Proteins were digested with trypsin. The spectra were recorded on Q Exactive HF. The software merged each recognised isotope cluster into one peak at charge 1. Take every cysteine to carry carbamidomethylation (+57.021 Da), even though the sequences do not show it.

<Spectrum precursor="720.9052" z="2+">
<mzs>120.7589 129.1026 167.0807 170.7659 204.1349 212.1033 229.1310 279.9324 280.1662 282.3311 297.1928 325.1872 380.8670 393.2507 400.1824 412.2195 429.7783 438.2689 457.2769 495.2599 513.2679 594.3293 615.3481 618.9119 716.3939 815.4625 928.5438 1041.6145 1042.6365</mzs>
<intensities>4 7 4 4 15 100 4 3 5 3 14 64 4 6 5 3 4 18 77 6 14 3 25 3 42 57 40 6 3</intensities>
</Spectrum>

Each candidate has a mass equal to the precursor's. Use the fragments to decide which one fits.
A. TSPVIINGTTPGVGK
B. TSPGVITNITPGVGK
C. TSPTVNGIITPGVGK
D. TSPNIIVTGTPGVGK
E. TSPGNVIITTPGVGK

D
b and y ions that find a matching peak: 3 for A, 2 for B, 2 for C, 8 for D and 2 for E.

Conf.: near certain, 99%
Peak identities:
- y2, 204.1349
- y5, 457.2769
- y7, 615.3481
- y8, 716.3939
- y9, 815.4625
- y10, 928.5438
- b4, 400.1824
- b5, 513.2679
- y1-H2O, 129.1026
- b5-H2O, 495.2599
- int PN, 212.1033
- int PNI, 325.1872
- int SPNI, 412.2195
- int PNII, 438.2689